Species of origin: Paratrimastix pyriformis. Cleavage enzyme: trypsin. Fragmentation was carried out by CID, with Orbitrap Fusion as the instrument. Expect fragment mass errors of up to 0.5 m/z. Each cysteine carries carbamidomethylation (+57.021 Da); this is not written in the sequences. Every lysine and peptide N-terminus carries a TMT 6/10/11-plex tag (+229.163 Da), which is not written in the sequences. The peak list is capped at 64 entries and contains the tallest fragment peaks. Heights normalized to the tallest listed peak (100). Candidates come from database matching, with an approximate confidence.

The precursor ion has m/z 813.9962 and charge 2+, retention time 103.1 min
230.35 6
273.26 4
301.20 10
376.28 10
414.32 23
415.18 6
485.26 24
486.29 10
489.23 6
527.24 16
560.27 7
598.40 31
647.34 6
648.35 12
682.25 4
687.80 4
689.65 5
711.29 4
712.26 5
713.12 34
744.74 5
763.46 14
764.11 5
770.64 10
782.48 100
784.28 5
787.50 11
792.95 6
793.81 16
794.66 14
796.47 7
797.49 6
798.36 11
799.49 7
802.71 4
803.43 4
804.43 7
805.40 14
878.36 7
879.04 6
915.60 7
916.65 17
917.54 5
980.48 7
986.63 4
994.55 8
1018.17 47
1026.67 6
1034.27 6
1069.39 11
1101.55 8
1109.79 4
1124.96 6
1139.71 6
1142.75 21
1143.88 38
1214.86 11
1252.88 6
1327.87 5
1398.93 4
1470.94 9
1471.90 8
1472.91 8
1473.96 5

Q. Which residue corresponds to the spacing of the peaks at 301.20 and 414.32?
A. The observed gap, 113.12, agrees with the residue mass of leucine or isoleucine (L/I), 113.08.

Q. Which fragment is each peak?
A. 598.40 -> y10-18^2+ | 485.26 -> b3 | 414.32 -> b2 | 1142.75 -> y9 | 916.65 -> y7 | 787.50 -> y6 | 376.28 -> y1 | 486.29 -> b3 M+1 | 301.20 -> b1 | 560.27 -> y3 | 489.23 -> y2 | 415.18 -> b2 M+1 | 917.54 -> y7 M+1 | 273.26 -> a1 | 711.29 -> b5

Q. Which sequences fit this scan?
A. ALAPEEGGLALK, very strong

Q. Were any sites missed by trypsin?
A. No, none.

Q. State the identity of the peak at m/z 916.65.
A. m/z 916.65 is identified as y7, representing the last 7 residues (EGGLALK), charge 1+.